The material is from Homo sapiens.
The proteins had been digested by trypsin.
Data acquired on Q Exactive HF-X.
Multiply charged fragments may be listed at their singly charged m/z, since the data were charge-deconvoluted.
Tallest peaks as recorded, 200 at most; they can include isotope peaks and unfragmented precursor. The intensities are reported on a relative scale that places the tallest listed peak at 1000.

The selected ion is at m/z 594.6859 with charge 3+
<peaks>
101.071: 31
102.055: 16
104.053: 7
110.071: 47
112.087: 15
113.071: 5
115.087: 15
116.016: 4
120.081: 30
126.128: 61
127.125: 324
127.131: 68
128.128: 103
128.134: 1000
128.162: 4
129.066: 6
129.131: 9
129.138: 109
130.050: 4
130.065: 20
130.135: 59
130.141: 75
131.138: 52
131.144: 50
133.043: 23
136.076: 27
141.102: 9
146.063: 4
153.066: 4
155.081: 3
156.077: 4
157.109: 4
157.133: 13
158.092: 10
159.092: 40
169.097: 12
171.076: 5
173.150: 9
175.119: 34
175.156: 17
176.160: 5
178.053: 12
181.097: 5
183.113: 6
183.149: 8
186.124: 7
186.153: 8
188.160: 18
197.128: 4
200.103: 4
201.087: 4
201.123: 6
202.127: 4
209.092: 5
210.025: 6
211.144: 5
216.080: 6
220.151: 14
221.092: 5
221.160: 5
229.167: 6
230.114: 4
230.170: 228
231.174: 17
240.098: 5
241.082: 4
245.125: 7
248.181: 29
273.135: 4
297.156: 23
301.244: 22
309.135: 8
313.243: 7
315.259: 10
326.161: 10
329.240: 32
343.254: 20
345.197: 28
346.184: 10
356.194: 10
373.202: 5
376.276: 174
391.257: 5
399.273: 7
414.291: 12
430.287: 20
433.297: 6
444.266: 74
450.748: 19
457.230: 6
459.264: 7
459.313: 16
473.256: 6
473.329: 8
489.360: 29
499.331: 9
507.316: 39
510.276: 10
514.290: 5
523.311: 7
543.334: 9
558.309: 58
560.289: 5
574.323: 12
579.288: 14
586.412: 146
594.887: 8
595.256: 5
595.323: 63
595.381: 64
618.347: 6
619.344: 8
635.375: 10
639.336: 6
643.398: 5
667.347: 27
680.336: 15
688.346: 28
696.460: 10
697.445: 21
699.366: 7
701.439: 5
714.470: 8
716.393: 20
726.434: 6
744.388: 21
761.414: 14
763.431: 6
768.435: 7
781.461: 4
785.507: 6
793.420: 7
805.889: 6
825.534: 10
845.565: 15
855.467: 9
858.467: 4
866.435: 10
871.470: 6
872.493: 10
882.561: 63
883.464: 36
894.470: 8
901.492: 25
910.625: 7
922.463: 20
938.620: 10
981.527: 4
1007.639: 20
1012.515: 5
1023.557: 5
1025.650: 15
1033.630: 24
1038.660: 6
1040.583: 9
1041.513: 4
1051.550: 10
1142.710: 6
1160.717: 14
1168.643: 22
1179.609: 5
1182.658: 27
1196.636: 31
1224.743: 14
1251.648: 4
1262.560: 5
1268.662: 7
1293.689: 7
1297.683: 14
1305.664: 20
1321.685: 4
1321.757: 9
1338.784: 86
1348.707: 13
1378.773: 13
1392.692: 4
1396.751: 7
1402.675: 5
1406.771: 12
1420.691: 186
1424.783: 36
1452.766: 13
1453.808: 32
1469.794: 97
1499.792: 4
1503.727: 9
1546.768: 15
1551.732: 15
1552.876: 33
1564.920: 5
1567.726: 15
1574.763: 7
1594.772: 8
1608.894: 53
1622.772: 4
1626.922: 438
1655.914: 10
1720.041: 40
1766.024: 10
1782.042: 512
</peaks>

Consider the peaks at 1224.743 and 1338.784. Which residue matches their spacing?
The interval measures 114.041 and matches asparagine (N), residue mass 114.043.

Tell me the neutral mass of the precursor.
A neutral mass of 1781.036 Da follows from (m/z − 1.00728) × 3.

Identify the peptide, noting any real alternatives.
[TMT6plex]-VDNWRPAQPLK[TMT6plex] [99%]

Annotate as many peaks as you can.
101.07 (imm. Q), 112.09 (imm. R-NH3), 126.13 (reporter), 127.13 (reporter), 127.13 (reporter), 128.13 (reporter), 128.13 (reporter), 129.13 (reporter), 129.14 (reporter), 130.14 (reporter), 130.14 (reporter), 131.14 (reporter), 131.14 (reporter), 159.09 (imm. W), 230.17 (whole tag), 231.17 (whole tag iso1), 297.16 (int PAQ), 301.24 (a(1)), 329.24 (b(1)), 376.28 (y(1)), 444.27 (b(2)), 450.75 (b(5)++), 457.23 (int NWR), 489.36 (y(2)), 558.31 (b(3)), 586.41 (y(3)), 696.46 (y(4)-H2O), 697.45 (y(4)-NH3), 714.47 (y(4)), 716.39 (a(4)), 744.39 (b(4)), 785.51 (y(5)), 882.56 (y(6)), 883.46 (b(5)-NH3), 1038.66 (y(7)), 1051.55 (b(7)-NH3), 1168.64 (a(8)), 1179.61 (b(8)-NH3), 1196.64 (b(8)), 1224.74 (y(8)), 1293.69 (b(9)), 1321.76 (y(9)-NH3), 1338.78 (y(9)), 1378.77 (a(10)), 1406.77 (b(10)), 1453.81 (y(10)), 1782.04 (prec)